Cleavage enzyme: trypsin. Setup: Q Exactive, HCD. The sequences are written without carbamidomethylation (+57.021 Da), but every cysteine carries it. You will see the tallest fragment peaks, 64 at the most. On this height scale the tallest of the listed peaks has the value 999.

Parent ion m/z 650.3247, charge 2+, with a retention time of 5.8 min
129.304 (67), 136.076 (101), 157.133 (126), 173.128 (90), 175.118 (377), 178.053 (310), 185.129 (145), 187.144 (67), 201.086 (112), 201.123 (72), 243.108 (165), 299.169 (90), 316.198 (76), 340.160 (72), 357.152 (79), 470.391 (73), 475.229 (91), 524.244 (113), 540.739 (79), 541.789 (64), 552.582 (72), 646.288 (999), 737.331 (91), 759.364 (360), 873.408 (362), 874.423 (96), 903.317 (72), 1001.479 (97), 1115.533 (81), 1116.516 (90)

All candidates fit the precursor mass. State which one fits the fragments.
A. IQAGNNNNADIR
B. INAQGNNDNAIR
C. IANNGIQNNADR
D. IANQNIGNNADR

Choice D, IANQNIGNNADR.

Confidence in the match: very high, 99%
Assignments: a2 (157.133), y1 (175.118), b2 (185.129), internal NQ (243.108), b3 (299.169), internal NQN (357.152), y4 (475.229), b5-NH3 (524.244), y6 (646.288), y7 (759.364), y8 (873.408), y9 (1001.479), y10 (1115.533)